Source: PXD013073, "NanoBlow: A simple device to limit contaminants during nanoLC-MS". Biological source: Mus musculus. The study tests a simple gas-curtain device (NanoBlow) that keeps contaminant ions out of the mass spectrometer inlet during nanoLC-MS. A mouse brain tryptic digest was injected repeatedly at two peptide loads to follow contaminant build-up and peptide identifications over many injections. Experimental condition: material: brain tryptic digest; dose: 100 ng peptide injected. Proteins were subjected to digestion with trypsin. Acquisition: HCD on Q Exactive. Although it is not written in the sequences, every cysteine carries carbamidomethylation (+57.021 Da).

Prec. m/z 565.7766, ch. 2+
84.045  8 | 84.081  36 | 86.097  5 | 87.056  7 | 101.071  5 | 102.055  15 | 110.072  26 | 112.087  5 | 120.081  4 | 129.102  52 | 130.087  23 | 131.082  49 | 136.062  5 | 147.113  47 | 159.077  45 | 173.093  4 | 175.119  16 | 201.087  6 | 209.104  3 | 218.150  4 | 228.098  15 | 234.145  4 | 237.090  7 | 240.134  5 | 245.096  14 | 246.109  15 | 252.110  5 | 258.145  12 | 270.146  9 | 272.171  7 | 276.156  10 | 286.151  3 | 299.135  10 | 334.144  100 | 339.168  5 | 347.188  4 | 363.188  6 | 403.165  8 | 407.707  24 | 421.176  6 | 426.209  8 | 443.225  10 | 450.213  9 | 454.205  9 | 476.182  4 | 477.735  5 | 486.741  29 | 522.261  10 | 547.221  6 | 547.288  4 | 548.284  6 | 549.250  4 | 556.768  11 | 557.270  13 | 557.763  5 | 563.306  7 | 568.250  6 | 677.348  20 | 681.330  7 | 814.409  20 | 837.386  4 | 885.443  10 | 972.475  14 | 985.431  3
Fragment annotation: 147.11 (y1), 276.16 (y2), 363.19 (y3), 563.31 (y5), 677.35 (y6), 814.41 (y7), 407.71 (y7(2+)), 885.44 (y8), 443.23 (y8(2+)), 972.48 (y9), 486.74 (y9(2+)), 522.26 (y10(2+)), 159.08 (b2), 246.11 (b3), 454.21 (b5), 568.25 (b6), 681.33 (b7), 129.10 (y1-H2O), 130.09 (y1-NH3), 258.15 (y2-H2O), 477.74 (y9-H2O(2+)), 228.10 (b3-H2O), 299.14 (b4-H2O), 837.39 (b9-H2O), 131.08 (a2), 426.21 (a5), 556.77 (parent-H2O(2+)), 209.10 (int(AH)), 252.11 (int(HN)), 84.05 (Imm-E-H2O), 84.08 (Imm-K-NH3), 86.10 (Imm-L/I), 87.06 (Imm-N), 102.06 (Imm-E), 110.07 (Imm-H), 557.27 (parent-H2O(2+) isotope)
Candidate peptides:
  SASAHNLSSEK (very strong, 99%)
Mods: none
Molecular formula: C45H75N15O19
Theoretical neutral mass: 1129.5364 Da
Mass error: +2.0 ppm
Matched intensity: 70%
Bond coverage: 10 of 10
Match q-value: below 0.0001
Protein's organism: Mus musculus
Observed mass: 1129.539 Da